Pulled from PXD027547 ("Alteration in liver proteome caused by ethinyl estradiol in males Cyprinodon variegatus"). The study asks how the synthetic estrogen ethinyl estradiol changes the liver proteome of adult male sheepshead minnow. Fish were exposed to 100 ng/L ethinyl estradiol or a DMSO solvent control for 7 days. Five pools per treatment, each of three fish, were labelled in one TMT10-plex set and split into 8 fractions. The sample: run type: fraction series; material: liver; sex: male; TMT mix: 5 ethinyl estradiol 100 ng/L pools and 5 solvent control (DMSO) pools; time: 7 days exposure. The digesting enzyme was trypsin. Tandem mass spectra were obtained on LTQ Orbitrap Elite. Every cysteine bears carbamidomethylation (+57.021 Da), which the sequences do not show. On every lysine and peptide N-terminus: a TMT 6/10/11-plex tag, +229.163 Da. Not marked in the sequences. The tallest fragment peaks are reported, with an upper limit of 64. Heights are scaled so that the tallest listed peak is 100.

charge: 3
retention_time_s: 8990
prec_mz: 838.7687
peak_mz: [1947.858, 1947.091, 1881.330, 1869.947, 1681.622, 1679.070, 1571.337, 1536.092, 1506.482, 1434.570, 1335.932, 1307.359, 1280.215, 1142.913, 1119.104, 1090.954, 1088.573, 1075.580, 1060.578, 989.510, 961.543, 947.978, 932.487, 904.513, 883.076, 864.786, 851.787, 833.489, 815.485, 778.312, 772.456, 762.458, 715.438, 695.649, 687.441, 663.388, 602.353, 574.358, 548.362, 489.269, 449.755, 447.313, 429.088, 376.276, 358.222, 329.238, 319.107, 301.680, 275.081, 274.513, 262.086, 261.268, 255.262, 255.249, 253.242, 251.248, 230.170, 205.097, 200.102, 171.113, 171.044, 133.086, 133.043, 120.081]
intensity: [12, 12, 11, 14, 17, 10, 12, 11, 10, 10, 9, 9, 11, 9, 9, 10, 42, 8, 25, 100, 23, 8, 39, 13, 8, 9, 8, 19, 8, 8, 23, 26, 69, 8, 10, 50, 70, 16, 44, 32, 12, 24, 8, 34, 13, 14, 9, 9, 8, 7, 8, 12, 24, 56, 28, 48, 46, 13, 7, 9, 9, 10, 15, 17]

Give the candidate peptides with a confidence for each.
VCLLGCGVCTGFGAAVN(+0.98)TAK
How sure: 99%

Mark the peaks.
120.08 immonium F, 133.04 immonium C(cam), 171.11 int. LG, 200.10 int. GAA, 205.10 int. GF, 230.17 cleaved tag, 262.09 int. CT, 275.08 int. GCG, 319.11 int. CTG, 329.24 b1, 376.28 y1, 447.31 y2, 489.27 b2, 548.36 y3, 574.36 a3, 602.35 b3, 663.39 y4, 687.44 a4, 715.44 b4, 762.46 y5, 772.46 b5, 815.49 y6-H2O, 833.49 y6, 932.49 b6, 947.98 y17-H2O++, 961.54 y8, 989.51 b7, 1060.58 a8, 1088.57 b8